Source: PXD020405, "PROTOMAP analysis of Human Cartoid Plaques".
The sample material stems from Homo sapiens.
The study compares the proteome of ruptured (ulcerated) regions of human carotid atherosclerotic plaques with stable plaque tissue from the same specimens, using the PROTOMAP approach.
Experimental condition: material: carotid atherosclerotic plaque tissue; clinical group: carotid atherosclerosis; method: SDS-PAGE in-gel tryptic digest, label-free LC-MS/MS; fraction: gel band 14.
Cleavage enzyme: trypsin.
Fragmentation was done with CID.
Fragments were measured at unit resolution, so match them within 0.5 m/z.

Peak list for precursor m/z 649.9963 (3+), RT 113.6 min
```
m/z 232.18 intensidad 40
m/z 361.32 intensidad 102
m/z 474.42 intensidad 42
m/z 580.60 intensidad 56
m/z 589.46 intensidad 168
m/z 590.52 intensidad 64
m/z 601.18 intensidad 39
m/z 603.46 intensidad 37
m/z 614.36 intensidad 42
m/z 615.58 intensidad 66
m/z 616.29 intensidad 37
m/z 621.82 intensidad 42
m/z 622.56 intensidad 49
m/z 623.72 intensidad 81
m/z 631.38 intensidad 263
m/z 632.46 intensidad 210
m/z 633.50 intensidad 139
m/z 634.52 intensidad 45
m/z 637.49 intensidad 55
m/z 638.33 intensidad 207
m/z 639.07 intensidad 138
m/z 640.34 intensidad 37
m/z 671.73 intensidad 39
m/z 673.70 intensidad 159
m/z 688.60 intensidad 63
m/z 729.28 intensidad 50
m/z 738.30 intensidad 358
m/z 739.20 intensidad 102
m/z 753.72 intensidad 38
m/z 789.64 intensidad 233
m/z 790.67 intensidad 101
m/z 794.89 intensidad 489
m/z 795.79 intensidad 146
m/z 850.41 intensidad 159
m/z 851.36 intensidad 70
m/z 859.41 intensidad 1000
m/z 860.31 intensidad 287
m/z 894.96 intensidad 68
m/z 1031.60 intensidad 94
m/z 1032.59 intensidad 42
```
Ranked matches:
* C[Carbamidomethyl]AELEE[Carbamidomethyl]ELKTVTNNLK - 40%
* C[Carbamidomethyl]AELEEE[Carbamidomethyl]LKTVTNNLK - 25%
* C[Carbamidomethyl]AELE[Carbamidomethyl]EELKTVTNNLK - 5%
Localization is not certain.
Observed mass: 1946.967 Da
Fragment annotation (best match): [(232.18, "b2"), (361.32, "b3"), (474.42, "b4"), (589.46, "y5"), (590.52, "y5 M+1"), (603.46, "b5"), (673.70, "y11++"), (688.60, "y6"), (738.30, "y12++"), (789.64, "y7"), (790.67, "y7 M+1"), (794.89, "y13++"), (859.41, "y14++"), (1031.60, "b8"), (1032.59, "b8 M+1")]